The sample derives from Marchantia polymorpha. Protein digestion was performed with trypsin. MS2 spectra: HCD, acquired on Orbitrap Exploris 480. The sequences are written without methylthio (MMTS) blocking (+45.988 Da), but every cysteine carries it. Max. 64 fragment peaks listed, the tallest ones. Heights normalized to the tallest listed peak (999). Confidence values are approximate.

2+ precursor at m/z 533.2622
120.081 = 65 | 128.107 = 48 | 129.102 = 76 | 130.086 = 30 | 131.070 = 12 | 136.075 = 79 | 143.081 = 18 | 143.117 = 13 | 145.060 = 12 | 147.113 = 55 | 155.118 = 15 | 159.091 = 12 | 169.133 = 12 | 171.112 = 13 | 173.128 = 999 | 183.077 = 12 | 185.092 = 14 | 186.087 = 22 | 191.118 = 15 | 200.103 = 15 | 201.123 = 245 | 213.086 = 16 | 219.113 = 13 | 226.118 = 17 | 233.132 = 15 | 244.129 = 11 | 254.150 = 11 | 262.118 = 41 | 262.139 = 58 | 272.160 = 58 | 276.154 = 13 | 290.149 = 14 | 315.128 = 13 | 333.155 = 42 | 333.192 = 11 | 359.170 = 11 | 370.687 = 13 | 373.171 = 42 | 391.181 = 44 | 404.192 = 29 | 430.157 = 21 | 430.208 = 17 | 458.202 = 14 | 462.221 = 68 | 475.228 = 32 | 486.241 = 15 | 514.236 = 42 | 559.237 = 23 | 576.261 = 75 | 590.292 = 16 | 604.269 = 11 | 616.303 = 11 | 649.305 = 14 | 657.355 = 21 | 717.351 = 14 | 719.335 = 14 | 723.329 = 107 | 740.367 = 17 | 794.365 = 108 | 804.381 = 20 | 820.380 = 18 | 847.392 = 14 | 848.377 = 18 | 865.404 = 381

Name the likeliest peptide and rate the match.
TVAAFNAEDK (confident)

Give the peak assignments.
120.08 = Imm-F; 129.10 = y1-18; 130.09 = y1-17; 143.08 = AA internal; 143.12 = VA-28 internal; 147.11 = y1; 171.11 = VA internal; 173.13 = a2; 186.09 = NA internal; 191.12 = AF-28 internal; 201.12 = b2; 219.11 = AF internal; 244.13 = y2-18; 254.15 = b3-18; 262.12 = FN internal; 262.14 = y2; 272.16 = b3; 290.15 = AAF internal; 315.13 = NAE internal; 333.16 = AFN internal; 373.17 = y3-18; 391.18 = y3; 404.19 = AAFN internal; 430.16 = NAED internal; 462.22 = y4; 559.24 = y5-17; 576.26 = y5; 723.33 = y6; 794.37 = y7; 804.38 = b8; 847.39 = y8-18; 848.38 = y8-17; 865.40 = y8

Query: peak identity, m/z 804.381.
The m/z 804.381 peak is b8, meaning the first 8 residues (TVAAFNAE), charge 1+.

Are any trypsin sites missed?
None present.